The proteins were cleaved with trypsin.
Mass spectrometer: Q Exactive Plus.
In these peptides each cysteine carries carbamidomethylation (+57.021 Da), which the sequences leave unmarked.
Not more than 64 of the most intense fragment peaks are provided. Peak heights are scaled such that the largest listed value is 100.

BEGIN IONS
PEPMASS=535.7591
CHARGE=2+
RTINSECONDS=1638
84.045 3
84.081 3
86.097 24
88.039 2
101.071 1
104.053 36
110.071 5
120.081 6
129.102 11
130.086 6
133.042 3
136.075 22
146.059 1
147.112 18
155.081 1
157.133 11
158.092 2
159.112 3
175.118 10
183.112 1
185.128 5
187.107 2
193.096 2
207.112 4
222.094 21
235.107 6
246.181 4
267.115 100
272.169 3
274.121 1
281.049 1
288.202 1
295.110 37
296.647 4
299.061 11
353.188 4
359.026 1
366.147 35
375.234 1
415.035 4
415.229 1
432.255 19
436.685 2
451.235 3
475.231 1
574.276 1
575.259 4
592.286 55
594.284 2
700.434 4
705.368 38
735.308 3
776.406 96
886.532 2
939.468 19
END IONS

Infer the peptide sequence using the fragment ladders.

The precursor at m/z 535.7591 with charge 2+ has a neutral mass of 1069.504 Da.

Start at 19.018 (water plus a proton) and follow the y series from the C-terminus:
y1 175.118: +156.100 = R
y2 288.202: +113.084 = L/I
y3 375.234: +87.032 = S
y4 432.255: +57.021 = G
y5 592.286: +160.031 = C(+57.02)
y6 705.368: +113.082 = L/I
y7 776.406: +71.038 = A
y8 939.468: +163.062 = Y
What is left from the last y ion to MH+: 131.04 = M

From a start of one proton (1.007), the b ions read from the N-terminal end:
b2 295.110: +294.103 = a gap that could be F + M(+15.99), or M + Y
b3 366.147: +71.037 = A

The peptide in the match is MYAICGSIR, at 1069.505 Da by calculation. These steps cannot tell L from I.

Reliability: 99%
Explained peaks: imm L/I = 86.097, imm M = 104.053, imm C(cam) = 133.042, imm Y = 136.075, internal AI-CO = 157.133, y1-NH3+ = 158.092, y1+ = 175.118, internal AI = 185.128, internal YA-CO = 207.112, internal YA = 235.107, a2+ = 267.115, internal IC = 274.121, y2+ = 288.202, b2+ = 295.110, y5++ = 296.647, y6++ = 353.188, b3+ = 366.147, y3+ = 375.234, y4-NH3+ = 415.229, y4+ = 432.255, y5-H2O+ = 574.276, y5-NH3+ = 575.259, y5+ = 592.286, y6+ = 705.368, y7+ = 776.406, y8+ = 939.468